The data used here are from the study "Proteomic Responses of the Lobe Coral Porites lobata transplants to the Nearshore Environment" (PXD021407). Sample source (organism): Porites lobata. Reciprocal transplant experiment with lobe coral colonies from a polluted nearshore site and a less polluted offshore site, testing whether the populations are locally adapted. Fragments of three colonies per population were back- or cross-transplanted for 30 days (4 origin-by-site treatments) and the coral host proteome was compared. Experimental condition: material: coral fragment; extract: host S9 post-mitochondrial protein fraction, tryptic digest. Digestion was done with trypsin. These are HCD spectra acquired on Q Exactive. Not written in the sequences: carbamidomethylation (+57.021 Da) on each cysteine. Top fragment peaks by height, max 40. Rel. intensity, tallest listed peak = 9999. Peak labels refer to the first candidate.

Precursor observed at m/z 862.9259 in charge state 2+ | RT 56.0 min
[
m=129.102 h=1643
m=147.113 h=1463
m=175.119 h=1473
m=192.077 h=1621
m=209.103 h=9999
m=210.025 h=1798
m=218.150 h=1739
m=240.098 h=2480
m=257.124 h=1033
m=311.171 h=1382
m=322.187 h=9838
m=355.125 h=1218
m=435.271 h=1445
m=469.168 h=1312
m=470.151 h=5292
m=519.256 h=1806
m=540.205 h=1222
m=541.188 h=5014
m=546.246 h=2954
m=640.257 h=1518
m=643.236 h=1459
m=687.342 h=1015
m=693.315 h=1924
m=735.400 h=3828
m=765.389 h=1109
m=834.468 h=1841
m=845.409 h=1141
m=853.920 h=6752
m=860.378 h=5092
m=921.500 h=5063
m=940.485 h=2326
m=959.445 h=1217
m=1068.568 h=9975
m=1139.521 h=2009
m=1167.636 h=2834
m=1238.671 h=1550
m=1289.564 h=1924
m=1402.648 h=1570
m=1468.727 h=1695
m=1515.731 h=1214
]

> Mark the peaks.
  175.119 y1 +R
  735.400 y7
  834.468 y8 +V
  921.500 y9 +S
  1068.568 y10 +F
  1167.636 y11 +V
  1238.671 y12 +A
  1468.727 y14 +DD
  257.124 b2 +QQ
  240.098 b2-NH3
  355.125 b3-NH3
  469.168 b4-H2O
  470.151 b4-NH3
  540.205 b5-H2O
  541.188 b5-NH3
  640.257 b6-NH3
  853.920 precursor-H2O^2+

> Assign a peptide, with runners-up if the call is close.
QQDDAVFSVSSATITR
Confidence in the match: 99%

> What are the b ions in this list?
b2.

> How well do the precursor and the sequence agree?
Taking 862.9261 as the calculated m/z, the error equals -0.3 ppm.